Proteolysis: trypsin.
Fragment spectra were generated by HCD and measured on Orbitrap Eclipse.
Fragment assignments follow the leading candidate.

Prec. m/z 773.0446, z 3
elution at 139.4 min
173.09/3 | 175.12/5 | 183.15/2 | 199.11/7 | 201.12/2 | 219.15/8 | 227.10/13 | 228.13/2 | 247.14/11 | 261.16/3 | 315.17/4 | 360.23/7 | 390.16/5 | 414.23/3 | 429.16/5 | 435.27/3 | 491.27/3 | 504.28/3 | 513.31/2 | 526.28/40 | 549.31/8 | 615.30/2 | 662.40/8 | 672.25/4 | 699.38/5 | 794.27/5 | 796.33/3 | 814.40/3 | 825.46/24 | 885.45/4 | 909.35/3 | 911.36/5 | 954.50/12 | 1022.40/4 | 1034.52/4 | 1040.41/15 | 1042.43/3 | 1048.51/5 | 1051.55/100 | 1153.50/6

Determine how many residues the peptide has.
It contains 19 residues.

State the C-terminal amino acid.
R, that is, arginine.

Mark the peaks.
y1 175.12, PE-CO internal 199.11, a2 219.15, PE internal 227.10, LN internal 228.13, b2 247.14, b3 360.23, PEY internal 390.16, y3 435.27, b4 491.27, y8 2+ 526.28, y4 549.31, y5 662.40, b7 796.33, y6 825.46, b8 911.36, y7 954.50, b9-H2O 1022.40, y8-NH3 1034.52, b9 1040.41, y8 1051.55, b10 1153.50

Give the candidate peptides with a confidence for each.
VFIMDSCDELIPEYLNFIR, probability 99%

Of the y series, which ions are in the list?
y1, y3, y4, y5, y6, y7 and y8.

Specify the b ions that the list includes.
b2, b3, b4, b7, b8, b9 and b10.

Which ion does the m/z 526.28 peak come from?
m/z 526.28: y8 2+, the last 8 residues (PEYLNFIR), charge 2+.

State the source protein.
Heat shock protein 90 alpha (cytosolic), class B member 1 (LOC100754792, A0A8C2MUK8), residues 360 to 378 (shared; other genes: 1).